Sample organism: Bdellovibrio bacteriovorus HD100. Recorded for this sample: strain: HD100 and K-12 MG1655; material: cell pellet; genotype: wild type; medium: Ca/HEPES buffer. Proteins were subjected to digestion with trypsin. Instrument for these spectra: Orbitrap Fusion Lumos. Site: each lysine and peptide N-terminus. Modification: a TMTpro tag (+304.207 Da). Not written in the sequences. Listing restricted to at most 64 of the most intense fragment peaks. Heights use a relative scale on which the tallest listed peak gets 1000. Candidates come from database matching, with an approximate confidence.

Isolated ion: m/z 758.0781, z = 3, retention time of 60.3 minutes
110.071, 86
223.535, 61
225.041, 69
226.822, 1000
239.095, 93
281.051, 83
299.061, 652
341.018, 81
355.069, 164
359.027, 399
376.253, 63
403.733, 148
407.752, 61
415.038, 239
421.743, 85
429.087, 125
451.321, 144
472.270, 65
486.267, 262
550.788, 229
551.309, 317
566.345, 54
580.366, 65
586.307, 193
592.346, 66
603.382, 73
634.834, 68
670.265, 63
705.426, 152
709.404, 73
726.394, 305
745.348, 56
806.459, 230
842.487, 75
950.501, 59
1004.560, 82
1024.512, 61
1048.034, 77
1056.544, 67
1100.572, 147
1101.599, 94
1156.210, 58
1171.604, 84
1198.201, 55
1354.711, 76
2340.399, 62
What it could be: {"WTLHEEAPPTPEEK": "high"}
PTMs: only the fixed ones
Molecular formula: C91[13C]14H160N20[15N]4O31
Precursor error: +4.1 ppm
Intensity explained: 37%
Backbone bonds with an ion: 11 of 13
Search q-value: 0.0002
Protein: GmrSD restriction endonucleases C-terminal domain-containing protein (Bd1794, Q6MM50)
Precursor neutral mass: 2271.212 Da
Marked peaks:
110.071, 86 "imm. H"
223.535, 61 "?"
225.041, 69 "?"
226.822, 1000 "?"
239.095, 93 "?"
281.051, 83 "?"
299.061, 652 "?"
341.018, 81 "?"
355.069, 164 "?"
359.027, 399 "?"
376.253, 63 "?"
403.733, 148 "y4²⁺"
407.752, 61 "?"
415.038, 239 "?"
421.743, 85 "b4²⁺"
429.087, 125 "?"
451.321, 144 "y1"
472.270, 65 "?"
486.267, 262 "b5²⁺"
550.788, 229 "b6²⁺"
551.309, 317 "y7²⁺"
566.345, 54 "?"
580.366, 65 "y2"
586.307, 193 "b7²⁺"
592.346, 66 "b2"
603.382, 73 "?"
634.834, 68 "b8²⁺"
670.265, 63 "?"
705.426, 152 "b3"
709.404, 73 "y3"
726.394, 305 "?"
745.348, 56 "?"
806.459, 230 "y4"
842.487, 75 "b4"
950.501, 59 "?"
1004.560, 82 "y6"
1024.512, 61 "?"
1048.034, 77 "?"
1056.544, 67 "?"
1100.572, 147 "b6"
1101.599, 94 "?"
1156.210, 58 "?"
1171.604, 84 "b7"
1198.201, 55 "?"
1354.711, 76 "?"
2340.399, 62 "?"